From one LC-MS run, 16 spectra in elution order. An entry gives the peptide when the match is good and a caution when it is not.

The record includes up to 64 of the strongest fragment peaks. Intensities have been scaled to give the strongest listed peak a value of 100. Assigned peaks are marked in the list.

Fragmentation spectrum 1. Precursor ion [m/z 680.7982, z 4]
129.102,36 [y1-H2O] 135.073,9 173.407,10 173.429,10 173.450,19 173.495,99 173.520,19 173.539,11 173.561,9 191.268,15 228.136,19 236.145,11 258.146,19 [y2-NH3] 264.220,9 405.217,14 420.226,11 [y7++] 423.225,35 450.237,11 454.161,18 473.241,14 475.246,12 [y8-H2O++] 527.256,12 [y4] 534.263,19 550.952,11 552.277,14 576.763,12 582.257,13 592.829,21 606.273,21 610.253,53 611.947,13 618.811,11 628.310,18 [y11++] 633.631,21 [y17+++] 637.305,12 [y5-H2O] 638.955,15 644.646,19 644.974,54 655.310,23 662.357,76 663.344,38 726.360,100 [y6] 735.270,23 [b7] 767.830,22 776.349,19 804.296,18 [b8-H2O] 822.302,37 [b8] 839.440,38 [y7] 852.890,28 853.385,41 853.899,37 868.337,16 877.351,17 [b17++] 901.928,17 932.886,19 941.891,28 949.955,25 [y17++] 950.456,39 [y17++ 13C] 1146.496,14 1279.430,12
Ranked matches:
1. KSDGAC[Carboxymethyl]DSPSSDKENSSQIAQDHQK (0.90)
Modified residues: carboxymethylation on C6 | Organism: Homo sapiens | Measured neutral mass: 2719.164 Da

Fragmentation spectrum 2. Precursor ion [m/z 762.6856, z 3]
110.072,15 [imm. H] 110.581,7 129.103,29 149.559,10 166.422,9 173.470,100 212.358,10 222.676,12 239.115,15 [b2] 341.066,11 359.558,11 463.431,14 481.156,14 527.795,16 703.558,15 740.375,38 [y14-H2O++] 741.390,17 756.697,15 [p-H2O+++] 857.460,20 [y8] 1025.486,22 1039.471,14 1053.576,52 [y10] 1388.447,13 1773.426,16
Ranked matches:
1. HTSC[Carboxymethyl]SSAGNDSKPVQEAPSVAR (0.60)
Measured neutral mass: 2285.035 Da

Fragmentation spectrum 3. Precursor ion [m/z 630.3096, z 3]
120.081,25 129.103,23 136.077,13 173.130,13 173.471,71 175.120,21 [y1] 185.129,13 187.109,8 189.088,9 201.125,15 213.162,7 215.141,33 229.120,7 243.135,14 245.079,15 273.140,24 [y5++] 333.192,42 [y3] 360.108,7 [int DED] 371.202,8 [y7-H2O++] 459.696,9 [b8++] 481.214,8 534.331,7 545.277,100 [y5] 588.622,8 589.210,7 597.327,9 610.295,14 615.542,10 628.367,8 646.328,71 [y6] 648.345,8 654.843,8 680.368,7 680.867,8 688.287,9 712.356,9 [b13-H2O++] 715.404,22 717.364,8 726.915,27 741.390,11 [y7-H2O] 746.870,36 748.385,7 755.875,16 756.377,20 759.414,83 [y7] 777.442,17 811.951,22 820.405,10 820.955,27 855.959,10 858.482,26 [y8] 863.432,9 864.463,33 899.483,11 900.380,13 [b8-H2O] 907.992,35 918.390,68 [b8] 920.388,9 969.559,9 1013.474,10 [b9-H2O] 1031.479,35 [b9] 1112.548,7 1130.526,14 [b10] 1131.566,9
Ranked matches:
1. ETKAEDEDIVLTPDGTR (0.90)
Modified residues: none | Organism: Homo sapiens | Measured neutral mass: 1887.907 Da

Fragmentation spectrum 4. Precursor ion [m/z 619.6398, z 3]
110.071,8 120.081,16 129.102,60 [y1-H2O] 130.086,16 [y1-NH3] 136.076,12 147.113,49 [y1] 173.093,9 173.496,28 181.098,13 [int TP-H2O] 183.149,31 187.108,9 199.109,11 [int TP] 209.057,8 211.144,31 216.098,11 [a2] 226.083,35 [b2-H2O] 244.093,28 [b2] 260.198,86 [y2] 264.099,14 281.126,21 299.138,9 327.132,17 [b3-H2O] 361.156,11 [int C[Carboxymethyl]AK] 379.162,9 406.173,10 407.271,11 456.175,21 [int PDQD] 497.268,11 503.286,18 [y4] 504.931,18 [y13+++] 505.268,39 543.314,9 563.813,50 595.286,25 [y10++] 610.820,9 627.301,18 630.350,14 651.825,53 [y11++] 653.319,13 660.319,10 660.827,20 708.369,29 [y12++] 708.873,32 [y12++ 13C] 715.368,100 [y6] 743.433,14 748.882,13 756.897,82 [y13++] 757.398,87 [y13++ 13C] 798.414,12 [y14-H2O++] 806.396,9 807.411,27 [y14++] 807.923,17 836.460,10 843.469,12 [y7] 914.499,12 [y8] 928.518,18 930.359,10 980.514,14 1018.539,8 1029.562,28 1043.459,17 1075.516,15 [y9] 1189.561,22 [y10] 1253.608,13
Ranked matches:
1. ENTPLLNC[Carboxymethyl]AKPDQDIK (0.99)
Modified residues: carboxymethylation on C8 | Organism: Homo sapiens | Measured neutral mass: 1855.898 Da
Likely also present: LPTGQISGPEIK (2+, m/z 620.35): b2 211.144, y5 543.314, y6 630.350, y7 743.433, y9 928.518, b10 980.514, y10 1029.562

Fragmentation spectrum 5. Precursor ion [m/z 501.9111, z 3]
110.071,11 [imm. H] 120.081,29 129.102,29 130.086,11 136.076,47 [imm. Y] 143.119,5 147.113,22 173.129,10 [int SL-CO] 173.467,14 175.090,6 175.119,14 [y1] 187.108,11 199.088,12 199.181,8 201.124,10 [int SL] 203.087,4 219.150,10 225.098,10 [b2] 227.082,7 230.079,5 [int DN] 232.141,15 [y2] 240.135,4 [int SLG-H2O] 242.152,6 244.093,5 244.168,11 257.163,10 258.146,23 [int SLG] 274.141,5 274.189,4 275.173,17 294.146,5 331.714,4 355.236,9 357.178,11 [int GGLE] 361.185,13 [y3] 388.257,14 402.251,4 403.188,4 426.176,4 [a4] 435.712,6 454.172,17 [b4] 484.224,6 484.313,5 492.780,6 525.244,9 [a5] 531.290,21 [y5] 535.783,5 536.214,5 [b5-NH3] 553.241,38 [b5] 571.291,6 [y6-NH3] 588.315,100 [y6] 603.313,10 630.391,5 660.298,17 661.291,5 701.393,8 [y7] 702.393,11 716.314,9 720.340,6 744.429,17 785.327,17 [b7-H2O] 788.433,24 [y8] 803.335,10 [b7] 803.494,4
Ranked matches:
1. SHDNVYSLGGLEGR (0.99)
Modified residues: none | Organism: Homo sapiens | Measured neutral mass: 1502.711 Da

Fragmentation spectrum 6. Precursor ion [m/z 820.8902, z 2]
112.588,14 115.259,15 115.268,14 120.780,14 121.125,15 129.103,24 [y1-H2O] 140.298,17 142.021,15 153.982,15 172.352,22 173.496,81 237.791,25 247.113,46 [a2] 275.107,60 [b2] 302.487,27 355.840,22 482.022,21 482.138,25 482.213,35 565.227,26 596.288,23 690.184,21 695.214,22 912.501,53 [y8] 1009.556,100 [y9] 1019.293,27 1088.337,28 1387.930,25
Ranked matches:
1. C[Carboxymethyl]LADGNPPPHFSISK (0.60)
Measured neutral mass: 1639.766 Da

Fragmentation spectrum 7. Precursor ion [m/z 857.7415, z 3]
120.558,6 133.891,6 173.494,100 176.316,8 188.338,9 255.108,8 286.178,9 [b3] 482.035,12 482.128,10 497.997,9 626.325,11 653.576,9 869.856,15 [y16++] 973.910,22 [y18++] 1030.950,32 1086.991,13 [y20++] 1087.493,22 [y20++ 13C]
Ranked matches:
1. TAILLLAHGSRDEVNETC[Carboxymethyl]GEGDGR (0.60)
Measured neutral mass: 2570.203 Da

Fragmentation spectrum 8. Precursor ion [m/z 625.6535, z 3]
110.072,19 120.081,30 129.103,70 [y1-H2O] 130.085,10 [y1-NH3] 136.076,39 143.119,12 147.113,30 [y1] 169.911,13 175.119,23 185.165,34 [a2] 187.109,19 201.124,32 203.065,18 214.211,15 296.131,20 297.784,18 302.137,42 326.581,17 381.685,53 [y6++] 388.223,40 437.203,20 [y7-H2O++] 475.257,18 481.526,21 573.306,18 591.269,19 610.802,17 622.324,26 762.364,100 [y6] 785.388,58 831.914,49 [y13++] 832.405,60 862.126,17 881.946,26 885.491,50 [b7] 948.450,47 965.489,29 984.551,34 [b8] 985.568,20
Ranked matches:
1. IVLRLEC[Carboxymethyl]VEPNC[Carboxymethyl]RSK (0.90)
Modified residues: carboxymethylation on C7 and carboxymethylation on C12 | Measured neutral mass: 1873.939 Da

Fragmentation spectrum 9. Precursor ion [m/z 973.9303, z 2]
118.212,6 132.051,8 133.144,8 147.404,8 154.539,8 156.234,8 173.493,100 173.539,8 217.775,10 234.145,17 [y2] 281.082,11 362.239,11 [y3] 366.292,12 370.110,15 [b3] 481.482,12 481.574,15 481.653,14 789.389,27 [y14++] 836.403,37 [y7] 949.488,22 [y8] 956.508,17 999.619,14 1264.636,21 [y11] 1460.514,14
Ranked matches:
1. [Gln->pyro-Glu]-QPC[Carboxymethyl]PSESDIITEEDKSK (0.90)
Modified residues: cyclisation to pyroglutamate on the N-terminus and carboxymethylation on C3 | Organism: Homo sapiens | Measured neutral mass: 1945.846 Da

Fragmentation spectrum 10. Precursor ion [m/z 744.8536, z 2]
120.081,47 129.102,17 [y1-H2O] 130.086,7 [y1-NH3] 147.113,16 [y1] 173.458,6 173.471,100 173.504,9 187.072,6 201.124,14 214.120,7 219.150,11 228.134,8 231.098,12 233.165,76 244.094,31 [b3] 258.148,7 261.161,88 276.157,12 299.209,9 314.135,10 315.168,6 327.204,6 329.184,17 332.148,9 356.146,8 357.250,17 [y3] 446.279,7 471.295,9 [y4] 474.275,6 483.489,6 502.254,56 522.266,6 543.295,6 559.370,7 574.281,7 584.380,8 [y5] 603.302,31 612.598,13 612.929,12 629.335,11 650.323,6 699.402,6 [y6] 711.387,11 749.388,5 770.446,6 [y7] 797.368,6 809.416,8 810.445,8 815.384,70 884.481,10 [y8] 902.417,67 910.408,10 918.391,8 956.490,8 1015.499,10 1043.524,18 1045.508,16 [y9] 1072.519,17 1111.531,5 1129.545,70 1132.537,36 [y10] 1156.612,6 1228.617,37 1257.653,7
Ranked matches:
1. AGDISC[Carboxymethyl]NADINPLK (0.90)
Modified residues: carboxymethylation on C6 | Organism: Homo sapiens | Measured neutral mass: 1487.693 Da
Likely also present: IFVGGLSPDTPEEK (2+, m/z 744.88): b2 261.161, y2 276.157, b5 474.275, y4 502.254, y5 603.302, y7 815.384, y8 902.417, y9 1015.499, y10 1072.519, y11 1129.545, y12 1228.617

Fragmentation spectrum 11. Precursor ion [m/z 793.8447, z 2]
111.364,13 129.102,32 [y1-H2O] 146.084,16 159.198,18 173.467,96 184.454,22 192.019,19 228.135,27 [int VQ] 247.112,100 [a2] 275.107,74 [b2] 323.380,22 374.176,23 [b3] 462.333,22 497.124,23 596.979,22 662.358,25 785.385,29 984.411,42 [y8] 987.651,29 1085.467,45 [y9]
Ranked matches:
1. C[Carboxymethyl]IVQTTSWSQC[Carboxymethyl]SK (0.90)
Modified residues: carboxymethylation on C1 and carboxymethylation on C11 | Organism: Homo sapiens | Measured neutral mass: 1585.675 Da

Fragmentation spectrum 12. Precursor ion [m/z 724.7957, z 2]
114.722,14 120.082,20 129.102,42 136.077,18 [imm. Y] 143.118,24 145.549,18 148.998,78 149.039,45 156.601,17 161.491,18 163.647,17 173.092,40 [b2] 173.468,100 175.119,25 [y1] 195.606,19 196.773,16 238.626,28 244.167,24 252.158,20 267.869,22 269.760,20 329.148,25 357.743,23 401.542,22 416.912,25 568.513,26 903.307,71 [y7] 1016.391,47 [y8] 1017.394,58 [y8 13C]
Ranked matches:
1. TALM[Oxidation]LGC[Carboxymethyl]EYGC[Carboxymethyl]R (0.90)
Modified residues: oxidation on M4, carboxymethylation on C7 and carboxymethylation on C11 | Organism: Homo sapiens | Measured neutral mass: 1447.577 Da

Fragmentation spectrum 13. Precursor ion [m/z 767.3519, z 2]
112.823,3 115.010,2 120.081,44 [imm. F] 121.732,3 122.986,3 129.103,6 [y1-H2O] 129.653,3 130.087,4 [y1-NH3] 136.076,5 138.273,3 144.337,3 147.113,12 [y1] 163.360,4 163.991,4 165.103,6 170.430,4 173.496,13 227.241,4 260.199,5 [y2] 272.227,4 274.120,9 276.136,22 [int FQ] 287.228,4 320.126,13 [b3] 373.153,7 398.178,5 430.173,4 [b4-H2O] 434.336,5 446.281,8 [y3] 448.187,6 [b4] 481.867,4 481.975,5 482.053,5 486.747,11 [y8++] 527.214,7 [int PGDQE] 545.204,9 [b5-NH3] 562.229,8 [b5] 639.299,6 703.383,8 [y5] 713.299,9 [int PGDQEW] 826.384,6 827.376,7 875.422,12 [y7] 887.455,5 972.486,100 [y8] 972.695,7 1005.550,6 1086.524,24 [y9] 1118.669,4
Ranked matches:
1. GDFQNPGDQEWLK (0.99)
Modified residues: none | Organism: Homo sapiens | Measured neutral mass: 1532.689 Da

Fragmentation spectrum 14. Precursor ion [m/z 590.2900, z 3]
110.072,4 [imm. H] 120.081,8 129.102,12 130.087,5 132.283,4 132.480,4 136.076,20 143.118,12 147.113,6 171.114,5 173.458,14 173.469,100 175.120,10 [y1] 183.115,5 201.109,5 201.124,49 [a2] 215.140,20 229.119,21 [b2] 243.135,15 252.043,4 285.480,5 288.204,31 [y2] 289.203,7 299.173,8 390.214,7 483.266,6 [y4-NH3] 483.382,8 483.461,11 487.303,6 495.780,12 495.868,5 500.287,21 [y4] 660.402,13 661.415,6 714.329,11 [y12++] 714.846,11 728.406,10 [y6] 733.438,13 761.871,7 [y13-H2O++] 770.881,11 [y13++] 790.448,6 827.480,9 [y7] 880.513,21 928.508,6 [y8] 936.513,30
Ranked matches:
1. DLLSC[Carboxymethyl]NHTVLDPDLR (0.99)
Modified residues: carboxymethylation on C5 | Organism: Homo sapiens | Measured neutral mass: 1767.848 Da

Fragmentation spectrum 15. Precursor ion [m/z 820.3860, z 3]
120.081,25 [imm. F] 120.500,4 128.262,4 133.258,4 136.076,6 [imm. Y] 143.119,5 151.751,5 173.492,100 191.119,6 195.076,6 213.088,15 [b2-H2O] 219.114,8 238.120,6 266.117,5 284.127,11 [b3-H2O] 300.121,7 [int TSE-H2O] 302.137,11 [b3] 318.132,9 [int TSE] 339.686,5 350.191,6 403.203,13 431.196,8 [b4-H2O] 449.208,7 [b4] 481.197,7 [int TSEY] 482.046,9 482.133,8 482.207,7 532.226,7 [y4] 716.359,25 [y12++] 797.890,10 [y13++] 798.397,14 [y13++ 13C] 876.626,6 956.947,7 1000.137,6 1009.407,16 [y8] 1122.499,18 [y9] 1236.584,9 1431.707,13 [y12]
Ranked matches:
1. ETAFVTSEYPVILSFENHC[Carboxymethyl]SK (0.90)
Modified residues: carboxymethylation on C19 | Organism: Homo sapiens | Measured neutral mass: 2458.136 Da

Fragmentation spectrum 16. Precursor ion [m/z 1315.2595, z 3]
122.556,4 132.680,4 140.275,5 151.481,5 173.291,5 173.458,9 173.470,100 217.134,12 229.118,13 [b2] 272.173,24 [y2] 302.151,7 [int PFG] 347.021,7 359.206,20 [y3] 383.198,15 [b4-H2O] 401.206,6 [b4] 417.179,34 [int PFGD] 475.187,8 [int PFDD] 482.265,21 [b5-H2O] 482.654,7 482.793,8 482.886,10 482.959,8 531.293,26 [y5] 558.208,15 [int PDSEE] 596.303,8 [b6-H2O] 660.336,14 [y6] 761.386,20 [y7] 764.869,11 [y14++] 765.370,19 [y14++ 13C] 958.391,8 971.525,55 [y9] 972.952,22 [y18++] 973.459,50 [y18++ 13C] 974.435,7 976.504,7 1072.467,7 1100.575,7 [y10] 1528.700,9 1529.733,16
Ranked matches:
1. DLATVNSNPFDDPDAAELNPFGDPDSEEPITETASPR (0.90)
Modified residues: none | Organism: Homo sapiens | Measured neutral mass: 3942.757 Da

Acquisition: The biological source of the sample is Homo sapiens. BioID proximity labelling in immortalized human podocytes with BirA-tagged RhoA, Rac1 and Cdc42 baits. Baits cover wild-type, nucleotide-free and constitutively active forms to map interactors of each nucleotide state. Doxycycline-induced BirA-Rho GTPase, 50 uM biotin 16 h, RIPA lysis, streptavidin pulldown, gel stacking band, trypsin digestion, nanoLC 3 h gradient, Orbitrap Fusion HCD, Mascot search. Recorded for this sample: material: immortalized podocytes, streptavidin pulldown; treatment: BioID bait Rac1; genotype: wild type. Proteolysis was carried out with trypsin. MS instrument: Orbitrap Fusion.